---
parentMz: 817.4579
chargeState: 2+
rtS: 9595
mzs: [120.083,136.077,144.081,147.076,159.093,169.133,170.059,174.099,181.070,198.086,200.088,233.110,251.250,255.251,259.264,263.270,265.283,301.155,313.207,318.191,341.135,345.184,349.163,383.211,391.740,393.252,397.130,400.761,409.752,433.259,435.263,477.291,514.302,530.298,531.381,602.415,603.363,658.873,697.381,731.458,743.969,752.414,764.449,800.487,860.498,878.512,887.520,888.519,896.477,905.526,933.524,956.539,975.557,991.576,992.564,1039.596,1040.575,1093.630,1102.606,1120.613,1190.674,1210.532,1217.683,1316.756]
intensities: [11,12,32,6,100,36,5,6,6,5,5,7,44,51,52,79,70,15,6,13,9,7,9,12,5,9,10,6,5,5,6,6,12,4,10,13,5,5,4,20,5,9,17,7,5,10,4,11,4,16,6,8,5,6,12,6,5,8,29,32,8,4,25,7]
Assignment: (+304.21)-ILAESSSQPVWL (confident)
Elemental formula: C69[13C]7H121N15[15N]2O22
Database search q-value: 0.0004
Measured neutral mass: 1632.901 Da
Peptide ends: one end was not made by the enzyme
Peak identities: 514.302 (y4), 531.381 (b2), 602.415 (b3), 731.458 (b4), 905.526 (b6), 992.564 (b7), 1120.613 (b8), 1217.683 (b9), 1316.756 (b10), 800.487 (b5-18), 887.520 (b6-18), 1102.606 (b8-18), 159.093 (immonium W)

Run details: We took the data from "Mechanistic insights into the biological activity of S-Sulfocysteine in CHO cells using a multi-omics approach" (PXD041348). The sample derives from Cricetulus griseus. Sample conditions: run type: fraction series; strain: CHO-K1 GS; material: cells; extract: tryptic peptides, high pH reversed-phase fraction; fraction: fraction 3. The proteins had been digested by trypsin. MS/MS acquired on timsTOF Pro.